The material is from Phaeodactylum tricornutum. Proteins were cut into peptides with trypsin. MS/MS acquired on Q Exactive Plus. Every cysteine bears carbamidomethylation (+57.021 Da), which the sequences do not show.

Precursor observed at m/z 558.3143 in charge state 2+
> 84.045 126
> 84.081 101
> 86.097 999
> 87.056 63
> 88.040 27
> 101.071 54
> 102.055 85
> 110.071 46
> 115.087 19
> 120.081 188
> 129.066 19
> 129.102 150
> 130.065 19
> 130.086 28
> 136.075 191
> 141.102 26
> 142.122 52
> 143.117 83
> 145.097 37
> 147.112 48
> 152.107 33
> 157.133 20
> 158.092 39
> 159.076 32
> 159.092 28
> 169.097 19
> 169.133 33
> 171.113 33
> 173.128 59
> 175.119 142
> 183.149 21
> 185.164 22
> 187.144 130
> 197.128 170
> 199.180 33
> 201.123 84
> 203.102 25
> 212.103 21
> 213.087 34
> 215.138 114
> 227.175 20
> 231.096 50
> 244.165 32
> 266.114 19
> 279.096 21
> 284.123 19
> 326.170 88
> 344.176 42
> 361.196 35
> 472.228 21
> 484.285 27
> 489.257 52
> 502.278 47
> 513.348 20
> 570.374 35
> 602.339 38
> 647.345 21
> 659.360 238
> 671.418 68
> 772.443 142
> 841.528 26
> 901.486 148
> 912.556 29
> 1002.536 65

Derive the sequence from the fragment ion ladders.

The precursor ion at m/z 558.3143 carries charge 2+, so its neutral mass is 1114.614 Da.

The y series goes from the C-terminus, and its starting value is water plus a proton (19.018):
y1 175.119: +156.101 = R
y2 361.196: +186.077 = W
y3 489.257: +128.061 = Q
y4 602.339: +113.082 = L/I
y5 659.360: +57.021 = G
y6 772.443: +113.083 = L/I
y7 901.486: +129.043 = E
y8 1002.536: +101.050 = T
Mass difference, last y ion to MH+: 113.09 = L/I

With a calculated mass of 1114.613 Da, LTELGLQWR is the matched peptide. Note that the steps do not separate L from I.

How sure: firm, 99%
Fragment matches: y1 at 175.119, y2 at 361.196, y3 at 489.257, y4 at 602.339, y5 at 659.360, y6 at 772.443, y7 at 901.486, y8 at 1002.536, b2 at 215.138, y1-NH3 at 158.092, y3-NH3 at 472.228, b2-H2O at 197.128, b3-H2O at 326.170, a2 at 187.144, internal LG-CO at 143.117, internal LG at 171.113, internal TE-CO at 203.102, internal TE-H2O at 213.087, internal TE at 231.096, imm E-H2O at 84.045, imm L/I at 86.097, imm Q at 101.071, imm E at 102.055, imm W at 159.092